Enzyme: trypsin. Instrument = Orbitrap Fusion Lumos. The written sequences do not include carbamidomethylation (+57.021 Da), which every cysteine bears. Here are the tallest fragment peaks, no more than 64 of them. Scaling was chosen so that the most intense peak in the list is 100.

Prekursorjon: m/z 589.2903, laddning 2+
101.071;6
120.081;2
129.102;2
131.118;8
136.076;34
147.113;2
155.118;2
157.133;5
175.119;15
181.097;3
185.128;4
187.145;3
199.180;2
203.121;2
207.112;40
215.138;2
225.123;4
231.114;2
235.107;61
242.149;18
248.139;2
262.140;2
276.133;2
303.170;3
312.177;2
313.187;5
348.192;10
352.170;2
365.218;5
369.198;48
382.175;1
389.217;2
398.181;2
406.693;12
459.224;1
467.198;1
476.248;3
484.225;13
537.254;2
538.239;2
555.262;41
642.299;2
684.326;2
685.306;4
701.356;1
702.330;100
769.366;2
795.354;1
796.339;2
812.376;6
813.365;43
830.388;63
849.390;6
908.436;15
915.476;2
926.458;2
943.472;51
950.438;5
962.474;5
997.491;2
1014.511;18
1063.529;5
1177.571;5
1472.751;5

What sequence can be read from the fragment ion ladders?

Precursor: m/z 589.2903; charge: 2+; neutral mass: 1176.566 Da.

The y series is read from the C-terminus and starts from water plus a proton (19.018):
y1 175.119: +156.101 = R
y2 312.177: +137.058 = H
y3 369.198: +57.021 = G
y4 484.225: +115.027 = D
y5 555.262: +71.037 = A
y6 702.330: +147.068 = F
y7 830.388: +128.058 = Q
y8 943.472: +113.084 = L/I
y9 1014.511: +71.039 = A
Interval from the last y ion to the full peptide (MH+): 163.06 = Y

The b-ion series, read from the N-terminus, with a start of 1.007 (one proton):
b2 235.107: +234.100 = maybe A + Y, or F + S, or H + P; order not shown
b3 348.192: +113.085 = L/I
b4 476.248: +128.056 = Q

YALQFADGHR matches; calculated mass 1176.568 Da. The masses do not tell L from I, so that choice is not read from the ladders.

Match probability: 99%
Fragment ions:
| m/z | ion |
|---|---|
| 101.071 | immonium Q |
| 120.081 | immonium F |
| 136.076 | immonium Y |
| 157.133 | internal-AL-CO |
| 175.119 | y1+ |
| 185.128 | internal-AL |
| 207.112 | a2+ |
| 235.107 | b2+ |
| 242.149 | internal-LQ |
| 248.139 | internal-QF-CO |
| 276.133 | internal-QF |
| 312.177 | y2+ |
| 313.187 | internal-ALQ |
| 348.192 | b3+ |
| 352.170 | y3-NH3+ |
| 369.198 | y3+ |
| 389.217 | internal-LQF |
| 406.693 | y7-H2O++ |
| 459.224 | b4-NH3+ |
| 467.198 | y4-NH3+ |
| 476.248 | b4+ |
| 484.225 | y4+ |
| 537.254 | y5-H2O+ |
| 538.239 | y5-NH3+ |
| 555.262 | y5+ |
| 684.326 | y6-H2O+ |
| 685.306 | y6-NH3+ |
| 702.330 | y6+ |
| 812.376 | y7-H2O+ |
| 813.365 | y7-NH3+ |
| 830.388 | y7+ |
| 943.472 | y8+ |
| 997.491 | y9-NH3+ |
| 1014.511 | y9+ |
| 1177.571 | p+ |